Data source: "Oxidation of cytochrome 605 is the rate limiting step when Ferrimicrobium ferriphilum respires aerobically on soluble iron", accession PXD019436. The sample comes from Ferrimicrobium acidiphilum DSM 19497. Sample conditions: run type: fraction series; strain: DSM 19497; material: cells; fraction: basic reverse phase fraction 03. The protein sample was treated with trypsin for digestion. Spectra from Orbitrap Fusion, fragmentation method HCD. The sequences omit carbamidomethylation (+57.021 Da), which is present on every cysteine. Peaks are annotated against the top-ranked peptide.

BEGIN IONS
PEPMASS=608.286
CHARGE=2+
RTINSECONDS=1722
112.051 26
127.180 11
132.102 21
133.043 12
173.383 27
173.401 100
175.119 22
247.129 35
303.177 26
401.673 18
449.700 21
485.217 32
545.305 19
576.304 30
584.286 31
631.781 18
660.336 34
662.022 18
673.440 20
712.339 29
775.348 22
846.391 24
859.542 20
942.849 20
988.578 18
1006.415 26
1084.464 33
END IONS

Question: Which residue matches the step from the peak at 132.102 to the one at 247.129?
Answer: Taking the difference yields 115.027, in agreement with aspartate (D), residue mass 115.027.

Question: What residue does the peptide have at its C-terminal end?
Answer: It is leucine or isoleucine (L/I).

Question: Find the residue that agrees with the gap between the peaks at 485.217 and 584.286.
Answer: The gap amounts to 99.069; the matching residue is valine (V) at residue mass 99.068.

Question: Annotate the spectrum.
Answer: 132.102 y1 +L; 247.129 y2 +D; 485.217 b4; 584.286 b5 +V; 712.339 b7 +GA; 449.700 b9^2 +EG; 1084.464 b11 +AD

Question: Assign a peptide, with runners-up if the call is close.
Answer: FAHEVGAEGADL
Estimated probability: 0.99

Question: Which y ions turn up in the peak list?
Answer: y1 and y2.

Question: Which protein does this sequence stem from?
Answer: N(4)-(Beta-N-acetylglucosaminyl)-L-asparaginase (FEAC_28500, A0A0D8FQ55), residues 106 to 117.

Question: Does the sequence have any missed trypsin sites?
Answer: No missed cleavages.

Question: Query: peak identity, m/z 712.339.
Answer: m/z 712.339, ion b7, the first 7 residues (FAHEVGA), charge 1+.